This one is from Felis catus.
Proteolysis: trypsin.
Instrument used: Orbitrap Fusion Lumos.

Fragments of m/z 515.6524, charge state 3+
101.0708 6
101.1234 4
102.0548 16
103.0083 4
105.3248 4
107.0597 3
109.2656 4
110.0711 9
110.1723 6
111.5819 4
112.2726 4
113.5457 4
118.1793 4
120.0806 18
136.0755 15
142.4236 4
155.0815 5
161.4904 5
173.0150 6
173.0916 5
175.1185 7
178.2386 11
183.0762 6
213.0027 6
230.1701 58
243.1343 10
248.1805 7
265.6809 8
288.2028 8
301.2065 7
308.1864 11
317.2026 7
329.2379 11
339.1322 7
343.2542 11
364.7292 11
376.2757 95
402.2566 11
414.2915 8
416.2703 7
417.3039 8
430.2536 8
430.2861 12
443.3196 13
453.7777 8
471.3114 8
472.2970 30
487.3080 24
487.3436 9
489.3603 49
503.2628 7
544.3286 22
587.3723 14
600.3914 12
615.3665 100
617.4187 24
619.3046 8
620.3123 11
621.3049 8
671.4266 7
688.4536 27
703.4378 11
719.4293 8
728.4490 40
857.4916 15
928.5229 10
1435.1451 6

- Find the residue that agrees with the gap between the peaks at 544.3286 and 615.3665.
  The step is 71.0379; alanine (A) has residue mass 71.0371 and matches it.

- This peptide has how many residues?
  It has 11 residues.

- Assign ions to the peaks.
  376.2757 → y_1 +K[+229.1629]
489.3603 → y_2 +L
617.4187 → y_3 +Q
688.4536 → y_4 +A
317.2026 → b_1 +[+229.1629]-S
487.3080 → b_3 +AV
544.3286 → b_4 +G
615.3665 → b_5 +A
728.4490 → b_6 +L
857.4916 → b_7 +E
928.5229 → b_8 +A
600.3914 → y_3-NH3
671.4266 → y_4-NH3
587.3723 → a_5
243.1343 → internal-LE
101.0708 → imm(Q)
102.0548 → imm(E)
230.1701 → intact tag

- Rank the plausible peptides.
  [+229.1629]-SAVGALEAQLK[+229.1629] 99%

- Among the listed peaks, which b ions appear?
  b1, b3, b4, b5, b6, b7 and b8.

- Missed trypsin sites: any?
  No missed sites.